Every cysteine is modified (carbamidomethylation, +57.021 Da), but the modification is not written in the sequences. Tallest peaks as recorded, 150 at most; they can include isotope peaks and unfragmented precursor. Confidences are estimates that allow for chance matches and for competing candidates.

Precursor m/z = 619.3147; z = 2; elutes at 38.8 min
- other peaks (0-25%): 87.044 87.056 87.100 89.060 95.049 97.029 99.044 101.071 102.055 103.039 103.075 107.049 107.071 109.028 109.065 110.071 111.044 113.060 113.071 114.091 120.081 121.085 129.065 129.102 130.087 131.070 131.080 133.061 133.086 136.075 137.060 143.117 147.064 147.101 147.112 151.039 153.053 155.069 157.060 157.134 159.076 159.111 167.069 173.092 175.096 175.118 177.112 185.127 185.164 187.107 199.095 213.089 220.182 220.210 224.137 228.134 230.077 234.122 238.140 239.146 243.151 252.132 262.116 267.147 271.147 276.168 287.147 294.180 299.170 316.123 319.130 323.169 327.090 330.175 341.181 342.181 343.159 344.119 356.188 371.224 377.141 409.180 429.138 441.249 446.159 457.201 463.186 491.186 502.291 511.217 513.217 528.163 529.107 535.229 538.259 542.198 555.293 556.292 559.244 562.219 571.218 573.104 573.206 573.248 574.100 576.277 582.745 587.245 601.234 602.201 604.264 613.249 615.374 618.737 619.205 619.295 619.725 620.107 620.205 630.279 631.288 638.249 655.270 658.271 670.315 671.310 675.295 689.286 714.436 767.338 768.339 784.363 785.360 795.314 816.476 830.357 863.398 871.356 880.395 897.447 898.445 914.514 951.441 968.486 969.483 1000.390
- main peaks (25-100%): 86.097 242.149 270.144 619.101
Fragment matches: 86.097 -> immonium L/I | 270.144 -> b3 | 242.149 -> a3 | 341.181 -> b4 | 784.363 -> y6 | 968.486 -> y8 | 120.081 -> immonium F | 897.447 -> y7 | 294.180 -> y2 | 147.112 -> y1 | 230.077 -> ND internal | 969.483 -> y8 M+1 | 555.293 -> y4 | 157.134 -> LA-CO internal | 344.119 -> NDN internal | 491.186 -> NDNF internal | 441.249 -> y3 | 130.087 -> y1-NH3 | 129.102 -> y1-H2O | 898.445 -> y7 M+1 | 271.147 -> b3 M+1 | 785.360 -> y6 M+1 | 767.338 -> y6-NH3 | 670.315 -> y5 | 228.134 -> LN internal | 157.060 -> b2 | 185.127 -> LA internal | 87.100 -> immonium L/I M+1 | 342.181 -> b4 M+1 | 951.441 -> y8-NH3 | 87.056 -> immonium N | 252.132 -> b3-H2O | 768.339 -> y6-NH3 M+1 | 262.116 -> NF internal | 323.169 -> b4-H2O | 538.259 -> y4-NH3 | 276.168 -> y2-H2O | 243.151 -> a3 M+1 | 556.292 -> y4 M+1 | 343.159 -> LND internal | 457.201 -> LNDN internal | 129.065 -> a2 | 234.122 -> NF-CO internal | 299.170 -> ALN internal | 121.085 -> immonium F M+1
Peptide: (+27.99)-AGLALNDNFFK - 0.85
Formula: C57H84N14O17 | Matched intensity: 56% | Bonds covered: 9 of 10 | Protein: Glyceraldehyde-3-phosphate dehydrogenase (PF3D7_1462800, Q8IKK7) | Organism: Plasmodium falciparum

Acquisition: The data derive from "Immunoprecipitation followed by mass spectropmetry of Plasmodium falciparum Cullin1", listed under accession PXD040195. The biological source of the sample is Plasmodium falciparum 3D7. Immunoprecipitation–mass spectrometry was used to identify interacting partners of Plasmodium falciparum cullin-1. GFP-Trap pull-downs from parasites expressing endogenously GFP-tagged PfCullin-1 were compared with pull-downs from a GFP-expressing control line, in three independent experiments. The sample: material: parasite lysate (asexual erythrocytic stages); genotype: GFP-expressing control; treatment: GFP-Trap immunoprecipitation; time: asynchronous culture; medium: RPMI 1640-albumax with human erythrocytes; extract: GFP-Trap eluate, in-gel tryptic digest. Cleaved with trypsin. MS2 spectra: HCD, acquired on Q Exactive HF.